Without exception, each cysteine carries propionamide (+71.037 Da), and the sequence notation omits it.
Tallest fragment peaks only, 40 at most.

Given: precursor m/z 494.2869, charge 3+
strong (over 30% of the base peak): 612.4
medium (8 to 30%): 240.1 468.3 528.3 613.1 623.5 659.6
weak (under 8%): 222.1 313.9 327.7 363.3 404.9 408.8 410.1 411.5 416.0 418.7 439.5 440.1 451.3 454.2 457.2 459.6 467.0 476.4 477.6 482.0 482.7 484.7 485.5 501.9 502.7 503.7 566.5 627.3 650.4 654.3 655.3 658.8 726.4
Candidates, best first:
  EKPSKGQVVAVGPGK [90%]
Elemental formula: C65H113N19O20
Calculated mass: 1479.8409 Da
Explained intensity: 44%
Cleavages seen: 4 of 14
Protein match: Co-chaperonin GroES (groES, A0ABQ0E6B4)
Measured neutral mass: 1479.839 Da
Peak labels:
b_2-H2O	240.1
y_5	457.2
b_9-H2O++	468.3
y_6	528.3
y_13++	612.4
y_8	726.4

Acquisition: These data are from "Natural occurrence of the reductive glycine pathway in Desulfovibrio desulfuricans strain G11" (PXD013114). The material is from Desulfovibrio falkowii. Tests whether Desulfovibrio desulfuricans strain G11 fixes CO2 through the reductive glycine pathway. Label-free proteomes of cells grown autotrophically (H2/CO2/sulphate) were compared with cells grown heterotrophically with added acetate (acetate/H2/CO2/sulphate), in biological replicates; only two heterotrophic runs are in this set. The sample: strain: G11 (DSM 7057); material: cells; medium: heterotrophic (acetate/H2/CO2/sulphate); time: late exponential phase. Protease used: trypsin. MS instrument: LTQ Orbitrap | fragmentation: CID. Fragment masses are of low resolution, good to about 0.5 m/z.